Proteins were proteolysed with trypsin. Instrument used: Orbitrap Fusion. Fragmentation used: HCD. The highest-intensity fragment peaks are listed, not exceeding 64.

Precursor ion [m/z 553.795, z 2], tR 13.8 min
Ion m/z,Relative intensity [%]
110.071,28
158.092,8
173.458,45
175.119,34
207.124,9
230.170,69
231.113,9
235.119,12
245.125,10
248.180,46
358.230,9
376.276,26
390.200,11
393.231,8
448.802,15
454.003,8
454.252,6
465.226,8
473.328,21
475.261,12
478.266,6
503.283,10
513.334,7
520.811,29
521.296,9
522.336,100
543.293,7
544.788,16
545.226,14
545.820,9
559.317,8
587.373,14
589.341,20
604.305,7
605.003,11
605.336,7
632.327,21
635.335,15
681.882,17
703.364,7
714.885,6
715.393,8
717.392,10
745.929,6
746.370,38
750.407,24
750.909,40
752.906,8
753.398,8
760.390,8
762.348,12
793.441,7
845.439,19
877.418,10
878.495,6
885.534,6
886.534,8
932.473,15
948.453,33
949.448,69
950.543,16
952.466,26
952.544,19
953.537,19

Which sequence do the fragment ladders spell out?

The 2+ precursor at m/z 553.795 corresponds to a neutral mass of 1105.575 Da.

y series | from C-terminus | start H2O + H+ (19.018):
y1 175.119: +156.101 = R
y? 475.261: +300.142 = a gap that fits H + Y, or N + W (order open)
y? 604.305: +129.044 = E
y? 717.392: +113.087 = L/I
Subtracting the last y ion from MH+: 389.19 = C(+57.02) with the terminal +229.16

b ladder from the N-terminus, baseline proton = 1.007:
b1 390.200: +389.193 = C(+57.02) with the terminal +229.16
b2 503.283: +113.083 = L/I
b3 632.327: +129.044 = E
b4 746.370: +114.043 = N
b5 845.439: +99.069 = V
b6 932.473: +87.034 = S
Delta mass, final b ion to full peptide (MH+ minus water): 156.10 = R

Matched peptide: (+229.16)-C(+57.02)IENVSR. Calculated mass: 1105.575 Da. Caveat: nothing in these steps tells L from I.

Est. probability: 0.99
Fragment assignments:
y1-NH3	158.09
y1	175.12
tag ion	230.17
y2-NH3	245.13
b1	390.20
y4	475.26
b2	503.28
precursor-H2O 2+	544.79
y5	604.31
b3	632.33
y6	717.39
b4	746.37
b5	845.44
b6	932.47